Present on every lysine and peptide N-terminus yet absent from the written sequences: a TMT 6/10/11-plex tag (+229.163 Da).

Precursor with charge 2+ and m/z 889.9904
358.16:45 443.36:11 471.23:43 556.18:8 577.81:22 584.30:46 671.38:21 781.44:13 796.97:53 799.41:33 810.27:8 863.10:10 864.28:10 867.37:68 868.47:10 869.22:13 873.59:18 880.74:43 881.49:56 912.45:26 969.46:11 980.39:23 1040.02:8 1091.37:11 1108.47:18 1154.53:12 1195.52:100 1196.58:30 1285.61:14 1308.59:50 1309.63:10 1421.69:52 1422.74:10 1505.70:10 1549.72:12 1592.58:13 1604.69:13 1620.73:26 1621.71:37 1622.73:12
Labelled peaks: 810.27 (y7), 867.37 (y8), 980.39 (y9), 1108.47 (y10), 1195.52 (y11), 1308.59 (y12), 1421.69 (y13), 358.16 (b1), 471.23 (b2), 584.30 (b3), 671.38 (b4), 799.41 (b5), 912.45 (b6), 969.46 (b7), 1154.53 (b9), 1285.61 (b10), 1505.70 (b12), 1604.69 (b13), 1091.37 (y10-NH3), 781.44 (b5-H2O), 443.36 (a2), 556.18 (a3), 880.74 (parent-H2O 2+), 868.47 (y8 M+1), 1196.58 (y11 M+1), 1309.63 (y12 M+1), 1422.74 (y13 M+1)
Sequence: QLISQIGNAMGYVR
Assignment confidence: very high
Elemental formula: C75[13C]4H132N21[15N]O22S
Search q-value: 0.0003
Source protein: WASH complex subunit 4 (WASHC4, Q2M389)
Observed mass: 1777.966 Da

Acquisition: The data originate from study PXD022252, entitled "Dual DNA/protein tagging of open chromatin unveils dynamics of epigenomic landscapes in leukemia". The analysed material came from Homo sapiens. Protein digestion was performed with trypsin. Mass spectrometer LTQ Orbitrap, fragmentation CID. Low-resolution MS/MS; allow 0.5 m/z on fragment masses.